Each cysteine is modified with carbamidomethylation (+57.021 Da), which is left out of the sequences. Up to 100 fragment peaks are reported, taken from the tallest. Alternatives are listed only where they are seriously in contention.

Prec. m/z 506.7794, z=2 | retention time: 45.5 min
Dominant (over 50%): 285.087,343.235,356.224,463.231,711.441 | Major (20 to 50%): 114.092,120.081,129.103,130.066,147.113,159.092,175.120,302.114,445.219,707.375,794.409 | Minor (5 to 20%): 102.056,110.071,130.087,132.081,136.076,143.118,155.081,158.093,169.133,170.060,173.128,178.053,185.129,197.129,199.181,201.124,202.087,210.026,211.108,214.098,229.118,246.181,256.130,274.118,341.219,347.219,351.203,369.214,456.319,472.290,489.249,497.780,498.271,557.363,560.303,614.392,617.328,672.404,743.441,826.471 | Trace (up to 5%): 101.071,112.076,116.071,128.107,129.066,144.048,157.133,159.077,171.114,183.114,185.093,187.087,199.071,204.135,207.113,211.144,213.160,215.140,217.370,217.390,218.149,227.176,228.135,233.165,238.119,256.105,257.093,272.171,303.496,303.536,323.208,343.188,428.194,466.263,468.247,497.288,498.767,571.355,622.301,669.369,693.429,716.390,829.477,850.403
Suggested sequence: WDPGTIPVK
Probability: 99%
Calculated monoisotopic mass: 1011.5389 Da | Precursor error: +5.2 ppm | Bond coverage: 8 of 8 | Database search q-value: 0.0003 | Observed mass: 1011.544 Da
Fragment annotation:
y7 711.441
y7²⁺ 356.224
y3 343.235
imm W 159.092
y1-H2O 129.103
y1 147.113
b2 302.114
y6 614.392
y1-NH3 130.087
internal PGTI 369.214
y8 826.471
a2 274.118
y7-H2O²⁺ 347.219
y5 557.363
y4 456.319
internal PGT 256.130
y2 246.181
internal PGT-H2O 238.119
y7-H2O 693.429
internal PGTIP 466.263

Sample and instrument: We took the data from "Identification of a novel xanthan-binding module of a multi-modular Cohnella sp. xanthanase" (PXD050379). Sample source (organism): Cohnella sp. Sample details: strain: 56 VKM B-36720; genome: JAZDQE000000000; material: culture supernatant (secretome); extract: in-gel tryptic digest. Proteins were proteolysed with trypsin. MS/MS on Q Exactive HF, fragmentation by HCD.